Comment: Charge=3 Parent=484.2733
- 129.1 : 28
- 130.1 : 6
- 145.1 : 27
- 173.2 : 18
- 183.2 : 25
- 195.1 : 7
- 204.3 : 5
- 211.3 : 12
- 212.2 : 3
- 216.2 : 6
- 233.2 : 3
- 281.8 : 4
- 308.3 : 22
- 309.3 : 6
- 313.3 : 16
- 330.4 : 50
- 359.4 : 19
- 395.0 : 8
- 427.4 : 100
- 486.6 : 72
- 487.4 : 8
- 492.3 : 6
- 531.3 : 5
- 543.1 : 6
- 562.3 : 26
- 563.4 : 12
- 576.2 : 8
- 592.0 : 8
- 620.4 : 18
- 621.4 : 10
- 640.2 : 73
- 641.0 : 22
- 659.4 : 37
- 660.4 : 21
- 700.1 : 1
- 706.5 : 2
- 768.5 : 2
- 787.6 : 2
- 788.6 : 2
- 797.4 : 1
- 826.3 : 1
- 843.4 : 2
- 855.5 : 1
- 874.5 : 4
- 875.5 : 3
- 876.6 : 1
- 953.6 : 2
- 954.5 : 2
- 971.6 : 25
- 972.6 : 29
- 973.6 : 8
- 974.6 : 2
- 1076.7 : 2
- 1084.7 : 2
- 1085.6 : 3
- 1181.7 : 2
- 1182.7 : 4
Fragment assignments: 204.3: y2; 233.2: y5++; 562.3: y6; 281.8: y6++; 659.4: y7; 330.4: y7++; 787.6: y8; 874.5: y9; 971.6: y10; 486.6: y10++; 1084.7: y11; 543.1: y11++; 1181.7: y12; 640.2: y13++; 427.4: y13+++; 173.2: b2; 129.1: y1-H2O; 145.1: a2; 563.4: y6 13C; 875.5: y9 13C
Plausible peptides:
1) ATPPIPSKPPGGFGK, 0.99
Modifications: none
Chemical formula: C68H107N17O18
Theoretical neutral mass: 1449.7980 Da
Cleavages seen: 10 of 14
Protein match: SH3 and PX domain-containing protein 2A (SH3PXD2A, Q5TCZ1)
Residues: 945-959

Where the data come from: The sample analysed here came from Homo sapiens. NP-40 lysis, pre-clearing, GFP-Trap nanobody pull-down, on-bead trypsin/LysC digestion, C18 StageTip desalting; nanoLC (50 cm C18, 100 min gradient) on Orbitrap Fusion, Orbitrap MS1 at 120,000, HCD MS2 in ion trap. Conditions of this sample: strain: MDA-MB-231; material: cell lysate; treatment: plated on fibrillar type I collagen; time: 90 min on collagen; extract: anti-GFP immunoprecipitation (GFP-Trap), on-bead digest. The digestion used trypsin. Precursors were fragmented using HCD; instrument: Orbitrap Fusion. Low-resolution MS/MS; allow 0.5 m/z on fragment masses.